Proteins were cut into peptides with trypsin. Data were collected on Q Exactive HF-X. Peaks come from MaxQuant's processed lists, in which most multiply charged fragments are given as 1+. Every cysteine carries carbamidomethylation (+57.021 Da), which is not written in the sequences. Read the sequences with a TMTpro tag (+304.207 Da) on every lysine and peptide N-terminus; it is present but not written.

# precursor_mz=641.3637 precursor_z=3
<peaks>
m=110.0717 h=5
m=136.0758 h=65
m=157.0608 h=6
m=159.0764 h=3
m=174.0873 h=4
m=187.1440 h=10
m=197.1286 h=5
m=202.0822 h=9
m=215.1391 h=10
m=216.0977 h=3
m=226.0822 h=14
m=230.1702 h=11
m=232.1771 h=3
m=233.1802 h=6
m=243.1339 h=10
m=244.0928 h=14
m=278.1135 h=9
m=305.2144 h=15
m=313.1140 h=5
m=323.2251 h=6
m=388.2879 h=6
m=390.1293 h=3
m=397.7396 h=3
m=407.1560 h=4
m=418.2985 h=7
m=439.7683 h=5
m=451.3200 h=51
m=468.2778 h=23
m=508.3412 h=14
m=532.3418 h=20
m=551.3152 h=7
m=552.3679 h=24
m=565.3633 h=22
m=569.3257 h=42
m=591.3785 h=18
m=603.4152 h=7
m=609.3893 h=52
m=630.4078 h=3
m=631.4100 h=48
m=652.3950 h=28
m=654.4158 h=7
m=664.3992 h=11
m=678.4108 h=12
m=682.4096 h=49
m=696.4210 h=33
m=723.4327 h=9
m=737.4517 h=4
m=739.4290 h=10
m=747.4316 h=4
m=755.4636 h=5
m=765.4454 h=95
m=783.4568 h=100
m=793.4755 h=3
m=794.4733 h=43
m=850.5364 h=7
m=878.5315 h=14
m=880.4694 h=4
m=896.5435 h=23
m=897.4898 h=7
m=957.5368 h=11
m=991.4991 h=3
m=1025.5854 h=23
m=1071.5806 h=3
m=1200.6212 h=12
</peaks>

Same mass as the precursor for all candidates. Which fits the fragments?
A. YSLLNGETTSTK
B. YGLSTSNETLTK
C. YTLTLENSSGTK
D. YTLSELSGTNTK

Answer: C
Ion types: b and y; matched: 3 for A, 3 for B, 11 for C and 5 for D.

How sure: 90%
Runners-up: YTLTLESNSGTK, 10%
What each peak is under the best match:
- y1, 451.3200
- y2, 552.3679
- y3, 609.3893
- y4, 696.4210
- y6, 897.4898
- b1, 468.2778
- b2, 569.3257
- b3, 682.4096
- b4, 783.4568
- b5, 896.5435
- b6, 1025.5854
- y3-H2O, 591.3785
- y4-H2O, 678.4108
- y6-NH3, 880.4694
- b2-H2O, 551.3152
- b3-H2O, 664.3992
- b4-H2O, 765.4454
- b5-H2O, 878.5315
- a3, 654.4158
- a4, 755.4636
- internal GT, 159.0764
- internal NS-CO, 174.0873
- internal TL-CO, 187.1440
- internal TL-H2O, 197.1286
- internal NS, 202.0822
- internal TL, 215.1391
- internal EN-CO, 216.0977
- internal EN-H2O, 226.0822
- internal LE, 243.1339
- internal EN, 244.0928
- imm Y, 136.0758
- whole tag, 305.2144